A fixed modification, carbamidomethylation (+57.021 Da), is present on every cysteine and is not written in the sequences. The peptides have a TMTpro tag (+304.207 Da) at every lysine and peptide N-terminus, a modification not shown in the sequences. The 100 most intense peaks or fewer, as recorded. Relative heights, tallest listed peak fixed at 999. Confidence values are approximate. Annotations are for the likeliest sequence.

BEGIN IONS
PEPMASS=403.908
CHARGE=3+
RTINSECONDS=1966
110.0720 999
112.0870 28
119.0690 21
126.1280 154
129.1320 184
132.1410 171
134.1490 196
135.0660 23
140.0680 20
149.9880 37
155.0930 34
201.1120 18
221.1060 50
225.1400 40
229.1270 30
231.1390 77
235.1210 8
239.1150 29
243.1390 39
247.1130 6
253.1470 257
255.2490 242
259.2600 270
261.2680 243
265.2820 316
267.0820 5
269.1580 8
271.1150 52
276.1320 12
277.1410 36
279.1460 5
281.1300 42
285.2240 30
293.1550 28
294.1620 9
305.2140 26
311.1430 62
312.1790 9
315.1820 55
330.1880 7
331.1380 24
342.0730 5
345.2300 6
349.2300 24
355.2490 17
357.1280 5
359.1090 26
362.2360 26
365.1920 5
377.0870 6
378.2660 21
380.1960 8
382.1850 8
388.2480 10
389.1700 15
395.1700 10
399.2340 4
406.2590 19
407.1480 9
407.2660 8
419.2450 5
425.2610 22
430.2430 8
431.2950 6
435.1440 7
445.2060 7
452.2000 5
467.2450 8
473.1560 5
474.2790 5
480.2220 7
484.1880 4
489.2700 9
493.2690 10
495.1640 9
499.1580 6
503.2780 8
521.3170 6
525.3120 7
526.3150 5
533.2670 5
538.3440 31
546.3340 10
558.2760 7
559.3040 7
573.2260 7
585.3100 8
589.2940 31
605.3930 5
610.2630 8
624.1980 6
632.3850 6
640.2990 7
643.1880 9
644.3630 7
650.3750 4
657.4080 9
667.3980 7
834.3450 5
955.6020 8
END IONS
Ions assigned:
  312.1790 y2 +HR
  425.2610 y3 +L
  538.3440 y4 +L
  667.3980 y5 +E
  406.2590 b1 +T
  521.3170 y4-NH3
  650.3750 y5-NH3
  525.3120 b2-H2O
  378.2660 a1
  644.3630 a3
  380.1960 internal-HEL
  110.0720 immonium H
  112.0870 immonium R-NH3
  305.2140 whole tag
  126.1280 reporter
  129.1320 reporter
  132.1410 reporter
  134.1490 reporter
  407.2660 b1 13C
Leading candidate: THELLHR (prob. 85%)
Mods: only the fixed ones; Matched intensity: 43%; Cleavages seen: 5 of 6; Species: Cricetulus griseus

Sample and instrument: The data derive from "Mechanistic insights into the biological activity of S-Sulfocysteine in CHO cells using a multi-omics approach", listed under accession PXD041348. Biological source: Cricetulus griseus. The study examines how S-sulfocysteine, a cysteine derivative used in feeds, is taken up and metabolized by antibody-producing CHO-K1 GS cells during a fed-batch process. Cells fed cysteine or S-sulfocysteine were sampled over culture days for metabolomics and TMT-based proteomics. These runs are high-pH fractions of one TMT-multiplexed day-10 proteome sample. Sample conditions: run type: fraction series; strain: CHO-K1 GS; material: cells; extract: tryptic peptides, high pH reversed-phase fraction; fraction: fraction 2. Proteins were digested with trypsin. Spectra from timsTOF Pro.